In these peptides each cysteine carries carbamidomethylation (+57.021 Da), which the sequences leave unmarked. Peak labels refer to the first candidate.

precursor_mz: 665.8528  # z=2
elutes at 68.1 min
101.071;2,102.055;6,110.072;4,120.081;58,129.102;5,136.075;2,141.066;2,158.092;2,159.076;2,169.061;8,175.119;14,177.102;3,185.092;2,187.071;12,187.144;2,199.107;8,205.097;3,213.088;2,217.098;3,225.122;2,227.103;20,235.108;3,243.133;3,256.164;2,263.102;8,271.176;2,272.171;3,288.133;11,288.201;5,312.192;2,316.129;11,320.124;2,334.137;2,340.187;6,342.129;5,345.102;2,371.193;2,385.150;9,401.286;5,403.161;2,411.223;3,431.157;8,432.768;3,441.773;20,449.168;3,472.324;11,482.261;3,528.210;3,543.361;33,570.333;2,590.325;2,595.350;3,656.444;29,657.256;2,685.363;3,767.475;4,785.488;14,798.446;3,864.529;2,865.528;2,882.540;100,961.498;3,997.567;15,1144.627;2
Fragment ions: 102.055 a1, 120.081 imm F, 158.092 y1-NH3, 159.076 a2, 169.061 b2-H2O, 175.119 y1, 177.102 GF-CO internal, 185.092 DP-CO internal, 187.071 b2, 199.107 PE-CO internal, 205.097 GF internal, 213.088 DP internal, 225.122 EI-H2O internal, 227.103 PE internal, 235.108 FD-CO internal, 243.133 EI internal, 256.164 IAA internal, 263.102 FD internal, 271.176 y2-NH3, 288.201 y2, 316.129 b3-H2O, 320.124 GFD internal, 334.137 b3, 340.187 PEI internal, 342.129 DPE internal, 401.286 y3, 411.223 PEIA internal, 431.157 b4-H2O, 432.768 y8-H2O++, 441.773 y8++, 449.168 b4, 472.324 y4, 482.261 PEIAA internal, 528.210 b5-H2O, 543.361 y5, 656.444 y6, 657.256 b6-H2O, 767.475 y7-H2O, 785.488 y7, 864.529 y8-H2O, 882.540 y8, 997.567 y9, 1144.627 y10
Top candidate: Q(deam)GFDPEIAALIR (99%)
Modifications: deamidation on Q1 | Formula: C60H95N15O19 | Precursor error: -1.4 ppm | Bonds covered: 10 of 11 | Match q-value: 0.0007 | Order taken from the database: Q1-G2

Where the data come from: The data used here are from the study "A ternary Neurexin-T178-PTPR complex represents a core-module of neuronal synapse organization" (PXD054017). The study's record names Mus musculus and Rattus norvegicus. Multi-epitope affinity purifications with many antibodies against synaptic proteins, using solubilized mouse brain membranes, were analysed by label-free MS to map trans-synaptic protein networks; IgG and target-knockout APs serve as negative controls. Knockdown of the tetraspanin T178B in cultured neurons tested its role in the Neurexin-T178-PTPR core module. Digestion: trypsin.